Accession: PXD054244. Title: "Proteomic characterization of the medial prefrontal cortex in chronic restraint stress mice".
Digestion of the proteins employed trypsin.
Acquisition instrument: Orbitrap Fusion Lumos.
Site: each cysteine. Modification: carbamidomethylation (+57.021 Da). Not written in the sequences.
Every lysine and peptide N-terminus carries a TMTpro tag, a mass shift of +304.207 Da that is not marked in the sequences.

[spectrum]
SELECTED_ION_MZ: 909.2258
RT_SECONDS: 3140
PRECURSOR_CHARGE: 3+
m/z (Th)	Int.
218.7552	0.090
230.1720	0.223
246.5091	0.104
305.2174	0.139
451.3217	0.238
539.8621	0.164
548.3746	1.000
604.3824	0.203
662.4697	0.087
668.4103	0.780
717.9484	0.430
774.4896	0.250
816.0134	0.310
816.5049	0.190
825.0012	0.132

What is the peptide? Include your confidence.
* VKLEEQVLTISSEIPK [almost certain]

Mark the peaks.
305.2174 whole tag | 451.3217 y1 | 539.8621 b4²⁺ | 548.3746 y2 | 604.3824 b5²⁺ | 668.4103 b6²⁺ | 717.9484 b7²⁺ | 774.4896 b8²⁺ | 816.0134 b9-H2O²⁺ | 816.5049 b9-NH3²⁺

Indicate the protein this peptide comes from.
RAD50-interacting protein 1 (Rint1, Q8BZ36), residues 86 to 101.

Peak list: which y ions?
y1 and y2.

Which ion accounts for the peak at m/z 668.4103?
Peak at m/z 668.4103, assigned b6²⁺: the first 6 residues (VKLEEQ), charge 2+.

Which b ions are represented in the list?
b4, b5, b6, b7 and b8.